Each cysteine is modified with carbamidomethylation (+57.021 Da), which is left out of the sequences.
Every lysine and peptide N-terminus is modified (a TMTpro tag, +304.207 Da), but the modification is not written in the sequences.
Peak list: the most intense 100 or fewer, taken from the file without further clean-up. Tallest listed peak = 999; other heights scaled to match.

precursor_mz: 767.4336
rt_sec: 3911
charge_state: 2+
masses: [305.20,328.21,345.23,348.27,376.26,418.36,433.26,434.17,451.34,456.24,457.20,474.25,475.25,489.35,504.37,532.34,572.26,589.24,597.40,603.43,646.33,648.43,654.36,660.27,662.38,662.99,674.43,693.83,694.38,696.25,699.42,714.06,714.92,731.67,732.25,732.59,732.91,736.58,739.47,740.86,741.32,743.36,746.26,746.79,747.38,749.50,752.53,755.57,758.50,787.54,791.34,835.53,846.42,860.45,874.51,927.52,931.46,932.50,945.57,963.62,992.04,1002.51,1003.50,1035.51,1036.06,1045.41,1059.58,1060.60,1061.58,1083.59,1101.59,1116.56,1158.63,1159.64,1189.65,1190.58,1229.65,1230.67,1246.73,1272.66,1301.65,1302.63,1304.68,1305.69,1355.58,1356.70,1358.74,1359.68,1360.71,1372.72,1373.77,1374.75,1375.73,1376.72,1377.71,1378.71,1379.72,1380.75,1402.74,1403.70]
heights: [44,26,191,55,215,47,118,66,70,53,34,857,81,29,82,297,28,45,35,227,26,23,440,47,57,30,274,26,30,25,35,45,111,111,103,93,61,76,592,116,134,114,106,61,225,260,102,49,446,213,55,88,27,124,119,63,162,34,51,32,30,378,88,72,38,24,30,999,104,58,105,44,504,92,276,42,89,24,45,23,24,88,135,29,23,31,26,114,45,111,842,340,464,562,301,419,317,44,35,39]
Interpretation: AGVAALSADEGLR
Match confidence: near certain, 99%
Modified residues: only the fixed ones
Molecular formula: C59[13C]7H113N17[15N]2O22
Precursor error: +2.8 ppm
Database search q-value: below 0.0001
Protein match: Malonyl CoA-acyl carrier protein transacylase (KY5_7338, A0A291QLG2)
Location: 1596-1608
Taxon: Streptomyces formicae
Neutral mass: 1532.853 Da
Order taken from the database: none
Ion assignments: [(328.21, "y3-NH3"), (345.23, "y3"), (348.27, "a1"), (376.26, "b1"), (433.26, "b2"), (456.24, "y4-H2O"), (474.25, "y4"), (475.25, "y4 13C"), (504.37, "a3"), (532.34, "b3"), (572.26, "y5-NH3"), (589.24, "y5"), (603.43, "b4"), (646.33, "a5"), (660.27, "y6"), (674.43, "b5"), (747.38, "y7"), (758.50, "parent-H2O++"), (787.54, "b6"), (860.45, "y8"), (874.51, "b7"), (927.52, "b8-H2O"), (931.46, "y9"), (932.50, "y9 13C"), (945.57, "b8"), (1002.51, "y10"), (1003.50, "y10 13C"), (1060.60, "b9"), (1061.58, "b9 13C"), (1083.59, "y11-H2O"), (1101.59, "y11"), (1158.63, "y12"), (1159.64, "y12 13C"), (1189.65, "b10"), (1190.58, "b10 13C"), (1246.73, "b11"), (1359.68, "b12"), (1360.71, "b12 13C")]

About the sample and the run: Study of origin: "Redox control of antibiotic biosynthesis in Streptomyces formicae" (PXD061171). The biological source of the sample is Streptomyces formicae. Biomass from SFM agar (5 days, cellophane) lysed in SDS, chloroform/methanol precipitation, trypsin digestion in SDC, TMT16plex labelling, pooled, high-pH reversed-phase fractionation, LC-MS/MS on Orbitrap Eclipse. enzyme=trypsin. Fragmentation by CID; spectra measured on Orbitrap Eclipse. MS2 resolution: low (0.5 m/z tolerance).